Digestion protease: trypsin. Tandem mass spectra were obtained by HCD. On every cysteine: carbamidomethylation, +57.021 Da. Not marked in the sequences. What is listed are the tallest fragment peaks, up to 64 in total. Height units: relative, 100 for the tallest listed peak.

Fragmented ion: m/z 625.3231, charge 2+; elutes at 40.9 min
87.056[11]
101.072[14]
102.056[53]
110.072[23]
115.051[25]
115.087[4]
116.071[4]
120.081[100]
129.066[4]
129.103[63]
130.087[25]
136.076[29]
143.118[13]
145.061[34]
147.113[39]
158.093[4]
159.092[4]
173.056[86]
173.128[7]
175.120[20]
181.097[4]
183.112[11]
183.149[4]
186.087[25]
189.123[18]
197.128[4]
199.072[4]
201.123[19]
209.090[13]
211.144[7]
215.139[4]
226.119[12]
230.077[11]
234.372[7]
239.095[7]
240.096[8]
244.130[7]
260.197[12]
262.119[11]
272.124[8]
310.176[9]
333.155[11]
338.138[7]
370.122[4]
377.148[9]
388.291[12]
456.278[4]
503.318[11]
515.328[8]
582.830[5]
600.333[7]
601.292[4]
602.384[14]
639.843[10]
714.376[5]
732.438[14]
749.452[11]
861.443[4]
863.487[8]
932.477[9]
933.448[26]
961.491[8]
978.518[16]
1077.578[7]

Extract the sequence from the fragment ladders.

With m/z 625.3231 and charge 2+, the precursor has a neutral mass of 1248.632 Da.

For the y series, read from the C-terminus and start from water plus a proton (19.018):
y1 147.113: +128.095 = K
y2 260.197: +113.084 = L/I
y3 388.291: +128.094 = K
y4 503.318: +115.027 = D
y5 602.384: +99.066 = V
y6 749.452: +147.068 = F
y7 863.487: +114.035 = N
y8 978.518: +115.031 = D
y9 1077.578: +99.060 = V
How far from the last y ion to MH+? 172.06 = a gap, perhaps D + G

We read the b series from the N-terminus, starting from a proton (1.007):
b? 173.056: +172.049 = a gap, perhaps D + G
b? 272.124: +99.068 = V

What the steps support is (172.049 Da)VDNFVDKLK; they leave the rest open. Mass does not tell L from I, so L stands for either.

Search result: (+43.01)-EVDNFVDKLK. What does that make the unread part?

172.049 = (+43.01)-E (calculated 172.048)
Calculated mass 1248.635 Da; observed 1248.632 Da.

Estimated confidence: 0.99
Peak annotations:
- y1, 147.113
- y2, 260.197
- y3, 388.291
- y4, 503.318
- y5, 602.384
- y6, 749.452
- y7, 863.487
- y8, 978.518
- y9, 1077.578
- b1, 173.056
- b2, 272.124
- y1-H2O, 129.103
- y1-NH3, 130.087
- y6-NH3, 732.438
- y8-NH3, 961.491
- a1, 145.061
- a2, 244.130
- internal DN, 230.077
- internal NF, 262.119
- internal DNF, 377.148
- internal VDKL, 456.278
- imm(N), 87.056
- imm(E), 102.056
- imm(F), 120.081